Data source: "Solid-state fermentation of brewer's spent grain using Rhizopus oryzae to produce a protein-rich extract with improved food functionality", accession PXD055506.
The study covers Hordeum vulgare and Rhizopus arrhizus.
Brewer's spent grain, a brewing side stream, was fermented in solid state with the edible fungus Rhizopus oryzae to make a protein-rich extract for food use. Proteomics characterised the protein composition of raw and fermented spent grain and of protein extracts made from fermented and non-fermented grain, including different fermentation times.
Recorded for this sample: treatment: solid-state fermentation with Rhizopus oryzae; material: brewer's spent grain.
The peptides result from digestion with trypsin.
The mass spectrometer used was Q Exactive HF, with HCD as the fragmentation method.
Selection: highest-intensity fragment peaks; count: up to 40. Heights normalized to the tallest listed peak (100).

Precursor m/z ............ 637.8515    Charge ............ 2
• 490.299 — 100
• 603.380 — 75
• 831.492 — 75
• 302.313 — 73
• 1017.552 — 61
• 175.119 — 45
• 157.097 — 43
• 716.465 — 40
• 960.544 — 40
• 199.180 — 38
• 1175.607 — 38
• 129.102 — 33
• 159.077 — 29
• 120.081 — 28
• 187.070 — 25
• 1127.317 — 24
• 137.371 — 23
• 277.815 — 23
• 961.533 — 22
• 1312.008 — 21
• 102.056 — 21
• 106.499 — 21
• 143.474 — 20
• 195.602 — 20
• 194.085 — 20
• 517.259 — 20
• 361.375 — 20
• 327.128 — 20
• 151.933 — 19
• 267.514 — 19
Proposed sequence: VGTGEDLITLTR, probability 0.99
Modified residues: none; Chemical formula: C54H95N15O20; Calculated mass: 1273.6878 Da; Backbone bonds with an ion: 8 of 11; Neutral mass: 1273.688 Da
Annotation: 175.119: y1+, 490.299: y4+, 603.380: y5+, 716.465: y6+, 831.492: y7+, 960.544: y8+, 1017.552: y9+, 157.097: b2+, 129.102: a2+, 159.077: GT internal, 187.070: GE internal, 102.056: imm(E)